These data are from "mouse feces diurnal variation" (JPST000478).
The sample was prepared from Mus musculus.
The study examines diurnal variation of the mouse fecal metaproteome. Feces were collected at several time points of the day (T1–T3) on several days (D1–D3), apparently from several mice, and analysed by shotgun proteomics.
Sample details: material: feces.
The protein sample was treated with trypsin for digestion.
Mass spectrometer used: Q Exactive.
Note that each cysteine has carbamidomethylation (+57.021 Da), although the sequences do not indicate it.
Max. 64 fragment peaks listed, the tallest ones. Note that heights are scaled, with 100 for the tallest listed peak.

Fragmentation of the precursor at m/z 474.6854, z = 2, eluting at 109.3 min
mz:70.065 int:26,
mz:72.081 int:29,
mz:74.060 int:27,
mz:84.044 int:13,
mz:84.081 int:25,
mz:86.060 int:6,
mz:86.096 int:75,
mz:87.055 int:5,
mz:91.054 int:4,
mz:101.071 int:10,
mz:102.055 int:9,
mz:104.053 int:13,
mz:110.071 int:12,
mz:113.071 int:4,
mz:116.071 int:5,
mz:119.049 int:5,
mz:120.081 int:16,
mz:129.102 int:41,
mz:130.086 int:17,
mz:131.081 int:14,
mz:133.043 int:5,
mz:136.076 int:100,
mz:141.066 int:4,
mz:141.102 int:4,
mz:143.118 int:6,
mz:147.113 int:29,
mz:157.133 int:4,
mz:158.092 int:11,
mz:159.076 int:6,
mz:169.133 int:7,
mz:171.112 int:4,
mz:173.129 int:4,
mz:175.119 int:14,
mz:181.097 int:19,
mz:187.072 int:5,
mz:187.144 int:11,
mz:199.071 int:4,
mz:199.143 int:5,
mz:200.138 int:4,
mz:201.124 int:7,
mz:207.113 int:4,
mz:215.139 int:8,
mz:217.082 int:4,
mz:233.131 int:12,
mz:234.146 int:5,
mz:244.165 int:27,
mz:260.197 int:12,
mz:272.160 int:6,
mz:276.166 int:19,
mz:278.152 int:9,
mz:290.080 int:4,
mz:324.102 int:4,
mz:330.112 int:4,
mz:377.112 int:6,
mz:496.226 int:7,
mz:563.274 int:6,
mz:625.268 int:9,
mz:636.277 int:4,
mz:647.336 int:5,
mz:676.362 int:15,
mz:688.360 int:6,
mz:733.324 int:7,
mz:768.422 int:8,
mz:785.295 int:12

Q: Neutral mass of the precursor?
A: 947.356 Da, from (m/z − 1.00728) × 2.

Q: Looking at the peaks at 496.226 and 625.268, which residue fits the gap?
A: Peak-to-peak difference 129.042; matches glutamate (E), residue mass 129.043.

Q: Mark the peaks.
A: 147.11 -> y1 +K | 278.15 -> y2 +M | 496.23 -> y4 +SM | 625.27 -> y5 +E | 785.30 -> y6 +C | 324.10 -> b2 +YC | 129.10 -> y1-H2O | 130.09 -> y1-NH3 | 377.11 -> CES internal | 84.04 -> E-H2O immonium | 84.08 -> K-NH3 immonium | 102.06 -> E immonium | 104.05 -> M immonium | 133.04 -> C(cam) immonium | 136.08 -> Y immonium

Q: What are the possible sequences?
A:
* YCESMMK	0.95

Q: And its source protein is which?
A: Angiogenin-3 (Ang3, P97802), residues 49 to 55 (other genes whose proteins hold it: 3).